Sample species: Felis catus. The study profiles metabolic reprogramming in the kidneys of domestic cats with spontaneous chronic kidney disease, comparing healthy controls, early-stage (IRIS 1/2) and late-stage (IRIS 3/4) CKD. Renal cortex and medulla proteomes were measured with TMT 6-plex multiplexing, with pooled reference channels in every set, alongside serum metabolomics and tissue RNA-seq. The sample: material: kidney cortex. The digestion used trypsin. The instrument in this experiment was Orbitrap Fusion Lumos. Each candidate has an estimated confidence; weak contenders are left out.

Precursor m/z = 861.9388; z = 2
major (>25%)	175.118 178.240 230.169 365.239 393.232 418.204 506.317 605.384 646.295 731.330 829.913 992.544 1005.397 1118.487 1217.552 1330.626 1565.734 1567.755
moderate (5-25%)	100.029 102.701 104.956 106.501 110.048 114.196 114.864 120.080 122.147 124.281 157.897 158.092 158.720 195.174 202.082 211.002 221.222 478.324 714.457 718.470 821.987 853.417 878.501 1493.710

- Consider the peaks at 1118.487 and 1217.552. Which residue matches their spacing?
  Difference 99.065, in line with valine (V) (residue mass 99.068).

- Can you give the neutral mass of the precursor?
  Taking the proton mass 1.00728 off the m/z and then multiplying by 2 gives 1721.863 Da.

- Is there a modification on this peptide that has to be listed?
  Yes, the following: a TMT 6/10/11-plex tag on the N-terminus and carbamidomethylation on C5.

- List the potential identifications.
  (+229.16)-YLVIC(+57.02)NPSEQDR
Reliability: confident
Could also be: none in contention

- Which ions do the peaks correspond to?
  230.169 [tag ion], 506.317 [b2], 175.118 [y1], 1118.487 [y9], 605.384 [b3], 393.232 [b1], 1330.626 [y11], 992.544 [b6], 1217.552 [y10], 1005.397 [y8], 418.204 [y3], 365.239 [a1], 731.330 [y6], 718.470 [b4], 478.324 [a2], 878.501 [b5], 853.417 [p-NH3 2+], 158.092 [y1-NH3]

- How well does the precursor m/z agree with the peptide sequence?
  That is an error of +1.2 ppm, since the calculated m/z is 861.9378.

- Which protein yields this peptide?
  Alpha-mannosidase (MAN2A1, A0ABI7Y408), residues 650 to 661.